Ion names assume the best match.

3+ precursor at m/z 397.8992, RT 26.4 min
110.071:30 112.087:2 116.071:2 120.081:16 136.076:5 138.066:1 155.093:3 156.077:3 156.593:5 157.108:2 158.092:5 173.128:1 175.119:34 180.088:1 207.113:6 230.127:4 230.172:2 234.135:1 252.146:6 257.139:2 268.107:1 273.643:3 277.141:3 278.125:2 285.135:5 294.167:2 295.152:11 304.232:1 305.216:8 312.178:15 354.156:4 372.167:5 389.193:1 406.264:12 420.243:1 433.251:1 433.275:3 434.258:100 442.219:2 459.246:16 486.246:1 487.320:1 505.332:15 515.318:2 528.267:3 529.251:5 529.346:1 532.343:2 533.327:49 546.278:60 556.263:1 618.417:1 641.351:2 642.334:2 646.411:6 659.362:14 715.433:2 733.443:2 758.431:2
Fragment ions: {"175.119": "y1 +R", "312.178": "y2 +H", "156.593": "y2++", "459.246": "y3 +F", "230.127": "y3++", "546.278": "y4 +S", "273.643": "y4++", "659.362": "y5 +L", "758.431": "y6 +V", "434.258": "b1 +(tmtpro)-E", "533.327": "b2 +V", "646.411": "b3 +L", "733.443": "b4 +S", "157.108": "y1-H2O", "158.092": "y1-NH3", "294.167": "y2-H2O", "295.152": "y2-NH3", "442.219": "y3-NH3", "528.267": "y4-H2O", "529.251": "y4-NH3", "641.351": "y5-H2O", "642.334": "y5-NH3", "515.318": "b2-H2O", "715.433": "b4-H2O", "406.264": "a1", "505.332": "a2", "618.417": "a3", "257.139": "int. FH-CO", "285.135": "int. FH", "354.156": "int. SFH-H2O", "372.167": "int. SFH", "110.071": "immonium H", "112.087": "immonium R-NH3", "120.081": "immonium F", "305.216": "intact tag"}
Assignment: (tmtpro)-EVLSFHR (0.99)
Calculated monoisotopic mass: 1190.6732 Da
Matched intensity: 89%
Cleavages seen: 6 of 6
From protein: Uncharacterized protein CXorf38 (CXorf38, Q8TB03)
Residues: 39-45
Observed mass: 1190.676 Da
Residues the ladder does not order: none

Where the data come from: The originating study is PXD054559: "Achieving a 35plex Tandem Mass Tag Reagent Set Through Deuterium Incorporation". Material from Homo sapiens was analysed. Conditions of this sample: material: cells. The peptides result from digestion with trypsin. Note that fragmentation was by HCD.